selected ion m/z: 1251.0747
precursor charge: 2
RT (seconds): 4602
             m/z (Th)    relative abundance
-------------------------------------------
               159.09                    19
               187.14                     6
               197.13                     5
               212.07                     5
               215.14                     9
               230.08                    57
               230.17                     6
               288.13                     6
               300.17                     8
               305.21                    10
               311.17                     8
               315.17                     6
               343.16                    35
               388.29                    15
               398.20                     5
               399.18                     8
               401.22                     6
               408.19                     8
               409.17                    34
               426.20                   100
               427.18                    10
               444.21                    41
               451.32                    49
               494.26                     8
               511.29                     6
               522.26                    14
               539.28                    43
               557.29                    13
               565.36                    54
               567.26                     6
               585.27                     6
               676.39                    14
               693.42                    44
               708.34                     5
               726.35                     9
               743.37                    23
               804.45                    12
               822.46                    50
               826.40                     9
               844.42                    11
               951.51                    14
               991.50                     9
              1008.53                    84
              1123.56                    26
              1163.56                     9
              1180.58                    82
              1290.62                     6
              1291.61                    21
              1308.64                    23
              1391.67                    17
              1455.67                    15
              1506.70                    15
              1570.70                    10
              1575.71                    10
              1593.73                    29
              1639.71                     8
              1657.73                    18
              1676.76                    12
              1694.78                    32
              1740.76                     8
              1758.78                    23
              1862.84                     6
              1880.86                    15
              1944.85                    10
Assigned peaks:
451.32 → y1+ +K[TMTpro]
565.36 → y2+ +N
693.42 → y3+ +Q
822.46 → y4+ +E
951.51 → y5+ +E
1008.53 → y6+ +G
1123.56 → y7+ +D
1180.58 → y8+ +G
1308.64 → y9+ +Q
1455.67 → y10+ +M[Oxidation]
1570.70 → y11+ +D
1657.73 → y12+ +S
1758.78 → y13+ +T
1944.85 → y14+ +W
230.08 → b2+ +DN
343.16 → b3+ +L
444.21 → b4+ +T
557.29 → b5+ +L
743.37 → b6+ +W
844.42 → b7+ +T
676.39 → y3-NH3+
804.45 → y4-H2O+
991.50 → y6-NH3+
1163.56 → y8-NH3+
1290.62 → y9-H2O+
1291.61 → y9-NH3+
1391.67 → y10-CH4SO+
1506.70 → y11-CH4SO+
1593.73 → y12-CH4SO+
1639.71 → y12-H2O+
1694.78 → y13-CH4SO+
1740.76 → y13-H2O+
1880.86 → y14-CH4SO+
212.07 → b2-H2O+
426.20 → b4-H2O+
427.18 → b4-NH3+
539.28 → b5-H2O+
726.35 → b6-NH3+
826.40 → b7-H2O+
315.17 → a3+
187.14 → internal LT-CO
197.13 → internal LT-H2O
215.14 → internal LT
288.13 → internal WT
300.17 → internal LW
401.22 → internal TLW
159.09 → W immonium
305.21 → intact tag
Rank 1: DNLTLWTSDM[Oxidation]QGDGEEQNK[TMTpro] [secure]
Formula: C97[13C]7H162N26[15N]2O41S
Explained intensity: 88%
Backbone bonds with an ion: 17 of 18
Precursor neutral mass: 2500.135 Da

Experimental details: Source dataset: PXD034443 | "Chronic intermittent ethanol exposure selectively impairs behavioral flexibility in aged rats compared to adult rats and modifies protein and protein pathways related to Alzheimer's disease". Organism of origin: Rattus norvegicus. The sample: material: hippocampus; time: young adult (8 weeks old at start); tmt mix: ethanol gavage and water gavage rats; fraction: 7. The digest was prepared with trypsin. MS instrument: Q Exactive HF.